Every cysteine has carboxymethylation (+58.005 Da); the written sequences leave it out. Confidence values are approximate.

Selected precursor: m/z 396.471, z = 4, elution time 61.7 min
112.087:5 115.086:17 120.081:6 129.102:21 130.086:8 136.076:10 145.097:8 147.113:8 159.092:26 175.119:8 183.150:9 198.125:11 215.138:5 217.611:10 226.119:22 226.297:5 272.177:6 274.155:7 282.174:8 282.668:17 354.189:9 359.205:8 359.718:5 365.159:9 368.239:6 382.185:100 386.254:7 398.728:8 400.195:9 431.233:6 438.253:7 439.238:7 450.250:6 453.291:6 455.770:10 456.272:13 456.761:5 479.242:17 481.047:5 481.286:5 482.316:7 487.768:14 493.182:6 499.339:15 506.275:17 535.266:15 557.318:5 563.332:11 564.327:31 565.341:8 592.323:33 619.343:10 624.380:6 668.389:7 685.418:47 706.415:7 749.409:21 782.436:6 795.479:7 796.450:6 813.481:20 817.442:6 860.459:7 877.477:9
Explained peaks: 147.11: y1 +K, 450.25: y3 +RM[Oxidation], 563.33: y4 +I, 282.17: y4(2+), 749.41: y5 +W, 877.48: y6 +Q, 439.24: y6(2+), 487.77: y7(2+) +P, 129.10: y1-18, 130.09: y1-17, 386.25: y3-64, 499.34: y4-64, 685.42: y5-64, 860.46: y6-17, 455.77: y7-64(2+), 382.19: b3-17, 479.24: b4-17, 592.32: b5-17, 817.44: b7-17, 456.27: WIR internal, 481.29: NRPI internal, 112.09: imm(R-17), 159.09: imm(W)
Potential peptides:
1. QNRPIPQWIRM[Oxidation]K: confident
Chemical formula: C70H115N23O17S
Monoisotopic mass: 1581.8562 Da
Share of listed intensity explained: 51%
Bond coverage: 6 of 11
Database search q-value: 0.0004
Precursor neutral mass: 1581.855 Da
Order taken from the database: Q1-I5, R10-M11

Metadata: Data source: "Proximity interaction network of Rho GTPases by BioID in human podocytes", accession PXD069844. In terms of species, the sample is from Homo sapiens. The sample: material: immortalized podocytes, streptavidin pulldown; treatment: BioID bait Rac1; genotype: nucleotide-free mutant. Protease for the digest: trypsin. The instrument used was Orbitrap Fusion.